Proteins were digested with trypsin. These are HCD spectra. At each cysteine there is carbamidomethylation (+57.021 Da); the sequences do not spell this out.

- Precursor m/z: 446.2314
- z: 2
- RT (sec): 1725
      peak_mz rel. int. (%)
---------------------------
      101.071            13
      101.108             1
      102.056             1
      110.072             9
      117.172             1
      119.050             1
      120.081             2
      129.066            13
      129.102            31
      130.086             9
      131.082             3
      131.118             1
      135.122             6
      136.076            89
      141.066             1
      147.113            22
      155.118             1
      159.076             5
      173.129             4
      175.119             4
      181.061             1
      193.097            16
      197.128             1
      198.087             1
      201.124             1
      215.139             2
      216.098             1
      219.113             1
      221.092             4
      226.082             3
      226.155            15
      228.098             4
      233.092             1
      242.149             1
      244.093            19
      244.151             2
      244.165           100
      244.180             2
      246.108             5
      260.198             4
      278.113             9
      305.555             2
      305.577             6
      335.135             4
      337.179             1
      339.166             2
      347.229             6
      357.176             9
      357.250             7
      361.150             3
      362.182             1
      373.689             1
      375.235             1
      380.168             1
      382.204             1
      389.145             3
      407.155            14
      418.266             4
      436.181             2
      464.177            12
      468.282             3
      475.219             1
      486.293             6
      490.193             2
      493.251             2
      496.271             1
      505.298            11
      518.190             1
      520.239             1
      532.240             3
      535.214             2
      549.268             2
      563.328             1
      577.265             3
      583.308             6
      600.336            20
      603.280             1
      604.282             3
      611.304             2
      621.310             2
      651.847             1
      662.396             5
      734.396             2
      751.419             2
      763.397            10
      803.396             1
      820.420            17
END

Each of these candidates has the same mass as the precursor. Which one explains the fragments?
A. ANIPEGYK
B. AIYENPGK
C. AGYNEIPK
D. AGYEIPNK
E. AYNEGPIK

AGYNEIPK, choice C. Series b and y, matched ions: 2 for A, 2 for B, 10 for C, 6 for D and 5 for E.

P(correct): 99%
Assigned peaks: y(2) 244.165 | Y immonium 136.076 | y(1)-H2O 129.102 | y(1) 147.113 | y(5) 600.336 | internal NE 244.093 | y(7) 820.420 | internal GY-CO 193.097 | y(2)-H2O 226.155 | internal YNE 407.155 | a(2) 101.071 | b(2) 129.066 | internal GYNE 464.177 | y(6) 763.397 | y(1)-NH3 130.086 | internal YN 278.113 | internal NEI 357.176 | y(3) 357.250 | y(4) 486.293 | y(5)-NH3 583.308 | internal GYN 335.135 | internal GY 221.092 | internal NE-H2O 226.082 | b(4)-NH3 389.145 | y(4)-H2O 468.282 | internal NEI-H2O 339.166 | b(5) 535.214 | internal YNEI 520.239 | y(6)-NH3 2+ 373.689 | K immonium 101.108 | y(6) 2+ 382.204 | internal NE-CO 216.098 | b(5)-NH3 518.190 | E immonium 102.056 | y(7)-NH3 803.396